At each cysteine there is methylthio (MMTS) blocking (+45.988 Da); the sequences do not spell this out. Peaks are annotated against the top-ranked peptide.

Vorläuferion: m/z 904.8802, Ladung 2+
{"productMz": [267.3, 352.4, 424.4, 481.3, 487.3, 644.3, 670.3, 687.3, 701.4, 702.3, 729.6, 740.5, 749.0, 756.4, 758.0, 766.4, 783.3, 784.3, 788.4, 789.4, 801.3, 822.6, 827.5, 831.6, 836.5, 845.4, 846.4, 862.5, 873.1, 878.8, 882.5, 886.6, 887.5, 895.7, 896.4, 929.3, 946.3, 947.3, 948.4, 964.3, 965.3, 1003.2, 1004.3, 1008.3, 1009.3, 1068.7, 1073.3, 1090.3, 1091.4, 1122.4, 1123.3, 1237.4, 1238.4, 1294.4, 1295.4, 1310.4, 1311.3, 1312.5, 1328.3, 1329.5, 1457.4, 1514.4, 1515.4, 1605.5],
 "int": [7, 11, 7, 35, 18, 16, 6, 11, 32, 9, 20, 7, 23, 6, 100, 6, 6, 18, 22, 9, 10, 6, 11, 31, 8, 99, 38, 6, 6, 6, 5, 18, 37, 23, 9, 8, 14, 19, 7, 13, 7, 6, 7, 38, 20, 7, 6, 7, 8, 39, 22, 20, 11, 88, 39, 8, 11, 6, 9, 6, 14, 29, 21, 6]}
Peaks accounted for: 267.3: a2, 481.3: y5, 487.3: a4, 644.3: y6, 687.3: b6, 701.4: y7, 702.3: y7 isotope, 729.6: y14^2+, 749.0: y15-H2O^2+, 758.0: y15^2+, 783.3: b7-H2O, 784.3: b7-NH3, 788.4: y8, 789.4: y8 isotope, 801.3: b7, 831.6: y16^2+, 845.4: y9, 846.4: y9 isotope, 895.7: precursor-H2O^2+, 946.3: b8-H2O, 947.3: b8-NH3, 948.4: b8-NH3 isotope, 964.3: b8, 965.3: b8 isotope, 1003.2: b9-H2O, 1004.3: b9-NH3, 1008.3: y10, 1009.3: y10 isotope, 1090.3: b10-H2O, 1091.4: b10-NH3, 1122.4: y11, 1123.3: y11 isotope, 1237.4: y12, 1238.4: y12 isotope, 1294.4: y13, 1295.4: y13 isotope, 1310.4: b12-H2O, 1311.3: b12-NH3, 1312.5: b12-NH3 isotope, 1328.3: b12, 1329.5: b12 isotope, 1457.4: y14, 1514.4: y15, 1515.4: y15 isotope, 1605.5: b15
Putative IDs:
* FFGYGDNYGSGYGGYGK | 99%
Modified residues: none
Molecular formula: C85H105N19O26
Explained intensity: 85%
Cleavages seen: 13 of 16
Source protein: Uncharacterized protein (BEMITA_LOCUS3394, A0A9P0A113)
Protein positions: 49-65

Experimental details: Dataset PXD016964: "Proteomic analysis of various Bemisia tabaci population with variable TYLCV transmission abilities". Origin (species): Bemisia tabaci. Experimental condition: material: whole adult insects; medium: cotton seedlings. For digestion, trypsin was used. Instrument | LTQ Orbitrap Velos. Low-resolution MS/MS; allow 0.5 m/z on fragment masses.